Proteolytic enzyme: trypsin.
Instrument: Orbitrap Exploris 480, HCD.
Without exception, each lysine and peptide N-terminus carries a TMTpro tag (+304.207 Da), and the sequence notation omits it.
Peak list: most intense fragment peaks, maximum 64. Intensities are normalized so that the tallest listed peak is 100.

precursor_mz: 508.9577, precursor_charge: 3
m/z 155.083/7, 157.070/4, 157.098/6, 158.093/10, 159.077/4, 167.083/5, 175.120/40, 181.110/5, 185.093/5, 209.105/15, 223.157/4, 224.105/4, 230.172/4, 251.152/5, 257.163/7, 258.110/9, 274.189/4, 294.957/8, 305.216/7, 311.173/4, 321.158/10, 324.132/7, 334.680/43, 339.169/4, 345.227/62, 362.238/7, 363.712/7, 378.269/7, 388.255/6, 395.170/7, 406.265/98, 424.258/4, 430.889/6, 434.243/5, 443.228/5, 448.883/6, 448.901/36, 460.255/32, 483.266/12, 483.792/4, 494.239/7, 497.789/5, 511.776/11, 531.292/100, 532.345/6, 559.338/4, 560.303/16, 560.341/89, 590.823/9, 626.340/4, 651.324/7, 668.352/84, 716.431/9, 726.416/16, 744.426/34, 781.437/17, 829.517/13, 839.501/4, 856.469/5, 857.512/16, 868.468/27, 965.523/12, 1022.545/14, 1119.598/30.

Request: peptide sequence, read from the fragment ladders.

Given a precursor m/z of 508.9577 and a charge of 3+, the neutral mass equals 1523.851 Da.

Reading the y ions from the C-terminus, with water plus a proton (19.018) as the start:
y1 175.120: +156.102 = R
y2 274.189: +99.069 = V
y3 345.227: +71.038 = A
y4 460.255: +115.028 = D
y5 531.292: +71.037 = A
y6 668.352: +137.060 = H
y7 781.437: +113.085 = L/I
y8 868.468: +87.031 = S
y9 965.523: +97.055 = P
y10 1022.545: +57.022 = G
y11 1119.598: +97.053 = P
Between the last y ion and the whole peptide (MH+): 405.26 = T with the terminal +304.21

The b-ion series, read from the N-terminus, with a start of 1.007 (one proton):
b1 406.265: +405.258 = T with the terminal +304.21
b3 560.341: +154.076 = perhaps G + P (order unknown)
b5 744.426: +184.085 = perhaps P + S (order unknown)
b6 857.512: +113.086 = L/I

The spectrum is assigned to TPGPSLHADAVR, calculated mass 1523.838 Da. Note that the steps do not separate L from I.

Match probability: 99%
Marked peaks:
int(PG)	155.083
int(PS-CO)	157.098
y1-NH3	158.093
int(PS-H2O)	167.083
y1	175.120
int(HA-CO)	181.110
int(PS)	185.093
int(HA)	209.105
int(LH-CO)	223.157
int(LH)	251.152
y2-NH3	257.163
int(ADA)	258.110
y2	274.189
whole tag	305.216
int(HAD)	324.132
y6^2	334.680
int(PGPS)	339.169
y3	345.227
a1	378.269
int(HADA)	395.170
b1	406.265
y4-NH3	443.228
y4	460.255
y9^2	483.266
b7^2	497.789
y10^2	511.776
y5	531.292
a3	532.345
y11^2	560.303
b3	560.341
b9^2	590.823
b10^2	626.340
y6-NH3	651.324
y6	668.352
a5	716.431
b5-H2O	726.416
b5	744.426
y7	781.437
a6	829.517
b6-H2O	839.501
b6	857.512
y8	868.468
y9	965.523
y10	1022.545
y11	1119.598